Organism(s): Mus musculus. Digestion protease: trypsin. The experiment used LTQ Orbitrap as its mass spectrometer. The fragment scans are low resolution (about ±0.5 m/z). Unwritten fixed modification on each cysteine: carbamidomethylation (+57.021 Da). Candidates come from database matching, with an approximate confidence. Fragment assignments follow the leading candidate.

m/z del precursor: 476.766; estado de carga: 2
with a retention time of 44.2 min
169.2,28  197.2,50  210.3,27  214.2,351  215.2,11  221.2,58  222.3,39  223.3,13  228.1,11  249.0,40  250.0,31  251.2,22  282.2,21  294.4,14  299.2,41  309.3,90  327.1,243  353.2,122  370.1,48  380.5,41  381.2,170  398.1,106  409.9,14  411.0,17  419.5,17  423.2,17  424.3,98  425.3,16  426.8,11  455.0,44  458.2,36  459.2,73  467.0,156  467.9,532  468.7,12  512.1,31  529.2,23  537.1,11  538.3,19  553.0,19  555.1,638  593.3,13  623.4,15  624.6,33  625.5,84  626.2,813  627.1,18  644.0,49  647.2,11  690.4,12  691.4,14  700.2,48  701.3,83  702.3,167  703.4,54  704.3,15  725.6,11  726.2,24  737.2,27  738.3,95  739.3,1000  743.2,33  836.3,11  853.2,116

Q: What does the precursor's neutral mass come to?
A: Computed: 951.517 Da. Method: (m/z − 1.00728) × 2.

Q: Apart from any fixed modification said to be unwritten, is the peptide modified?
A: Yes, a heavy SILAC label on K9.

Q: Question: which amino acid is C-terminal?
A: K (lysine).

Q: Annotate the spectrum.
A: 197.2 is b2-NH3 | 214.2 is b2 | 299.2 is a3 | 309.3 is y3 or b3-H2O | 327.1 is b3 | 381.2 is b4-NH3 | 398.1 is b4 | 424.3 is y4 | 425.3 is y4 isotope | 467.9 is prec-H2O++ | 512.1 is b5-NH3 | 529.2 is b5 | 555.1 is y5 | 626.2 is y6 | 644.0 is b6 | 726.2 is b7-NH3 | 739.3 is y7 | 743.2 is b7 | 853.2 is y8

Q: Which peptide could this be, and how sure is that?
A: VNLAMDVGK(+6.02)
Chance of being right: 99%